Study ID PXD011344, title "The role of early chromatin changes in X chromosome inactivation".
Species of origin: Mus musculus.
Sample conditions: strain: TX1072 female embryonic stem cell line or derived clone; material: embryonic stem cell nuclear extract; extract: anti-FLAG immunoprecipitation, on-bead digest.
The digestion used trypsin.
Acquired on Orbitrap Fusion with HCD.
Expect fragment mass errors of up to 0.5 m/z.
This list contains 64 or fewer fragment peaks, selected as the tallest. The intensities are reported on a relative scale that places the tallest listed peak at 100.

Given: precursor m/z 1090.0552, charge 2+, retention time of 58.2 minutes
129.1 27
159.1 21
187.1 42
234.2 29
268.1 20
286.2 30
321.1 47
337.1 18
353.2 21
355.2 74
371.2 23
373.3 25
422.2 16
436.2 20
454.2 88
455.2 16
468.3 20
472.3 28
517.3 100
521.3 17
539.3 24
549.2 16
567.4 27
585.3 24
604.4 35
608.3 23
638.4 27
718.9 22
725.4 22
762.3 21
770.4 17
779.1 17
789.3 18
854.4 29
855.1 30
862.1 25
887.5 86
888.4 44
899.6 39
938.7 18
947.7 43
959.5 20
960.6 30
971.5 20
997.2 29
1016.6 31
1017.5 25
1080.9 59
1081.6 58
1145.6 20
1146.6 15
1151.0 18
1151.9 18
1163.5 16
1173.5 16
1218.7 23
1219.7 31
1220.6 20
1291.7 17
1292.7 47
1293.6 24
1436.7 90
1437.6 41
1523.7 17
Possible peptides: {"SVVSVLASPGHEEPWSPVSSK": 0.99}
Modifications: none
Molecular formula: C97H151N25O32
Calculated monoisotopic mass: 2178.0957 Da
Mass error: +0.1 ppm
Species: Mus musculus
Observed mass: 2178.096 Da
Order not fixed by the main ion series: S1-V2, P9-H11, P14-W15, P17-V18, S20-K21
Marked peaks: 234.2 y2 +SK, 321.1 y3 +S, 517.3 y5 +PV, 604.4 y6 +S, 887.5 y8 +PW, 1016.6 y9 +E, 1145.6 y10 +E, 1436.7 y13 +PGH, 718.9 y13²⁺, 1523.7 y14 +S, 854.4 y16²⁺ +LA, 947.7 y18²⁺ +SV, 997.2 y19²⁺ +V, 187.1 b2 +SV, 286.2 b3 +V, 373.3 b4 +S, 472.3 b5 +V, 585.3 b6 +L, 1163.5 b12, 1292.7 b13 +E, 129.1 y1-H2O, 268.1 b3-H2O, 355.2 b4-H2O, 454.2 b5-H2O, 567.4 b6-H2O, 638.4 b7-H2O, 725.4 b8-H2O, 1080.9 parent-H2O²⁺, 455.2 b5-H2O isotope, 888.4 y8 isotope, 1146.6 y10 isotope, 1293.6 b13 isotope, 1437.6 y13 isotope